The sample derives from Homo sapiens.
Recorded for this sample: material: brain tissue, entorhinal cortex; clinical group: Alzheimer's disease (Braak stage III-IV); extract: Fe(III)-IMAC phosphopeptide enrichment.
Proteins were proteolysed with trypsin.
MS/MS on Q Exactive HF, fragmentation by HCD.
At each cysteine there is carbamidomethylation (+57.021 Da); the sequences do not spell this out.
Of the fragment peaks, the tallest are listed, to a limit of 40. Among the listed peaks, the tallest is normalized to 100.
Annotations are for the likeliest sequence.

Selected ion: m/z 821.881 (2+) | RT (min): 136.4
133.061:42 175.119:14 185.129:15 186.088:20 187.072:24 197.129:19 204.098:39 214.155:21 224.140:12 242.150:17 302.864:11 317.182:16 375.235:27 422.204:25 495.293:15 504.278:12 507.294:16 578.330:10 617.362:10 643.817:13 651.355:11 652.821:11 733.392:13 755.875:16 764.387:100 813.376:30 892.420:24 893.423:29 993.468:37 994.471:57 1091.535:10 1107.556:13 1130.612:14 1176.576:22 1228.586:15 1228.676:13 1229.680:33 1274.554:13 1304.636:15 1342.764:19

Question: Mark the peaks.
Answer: y1 +R (175.119), y3 +SL (375.235), y4 +E (504.278), y5 +L (617.362), y7 +CD (892.420), y8 +T (993.468), b2 +QL (242.150), b2-H2O (224.140), a2 (214.155)

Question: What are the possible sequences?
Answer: QLQS[Phospho]LTCDLESLR (near certain)